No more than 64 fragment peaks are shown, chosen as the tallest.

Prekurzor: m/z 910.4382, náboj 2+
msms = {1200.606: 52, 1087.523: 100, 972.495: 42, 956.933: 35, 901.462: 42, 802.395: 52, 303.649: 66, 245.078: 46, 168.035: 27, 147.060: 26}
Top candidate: EVDEFLDAVEDQLAAR
Certainty: 90%
Lower-ranked matches: nothing close
Share of listed intensity explained: 59%; Bonds covered: 5 of 15; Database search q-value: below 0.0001; Protein match: Cell wall synthesis protein Wag31 (RAM_42330, A0A9R0UDM1); Position in protein: 69-84; Order not fixed by the main ion series: E1-F5, E10-R16
Peak identities: 802.395 = y7; 901.462 = y8; 972.495 = y9; 1087.523 = y10; 1200.606 = y11

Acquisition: The biological source of the sample is Amycolatopsis mediterranei S699. Experimental condition: material: cells. Proteolysis was carried out with trypsin. The instrument used was Q Exactive.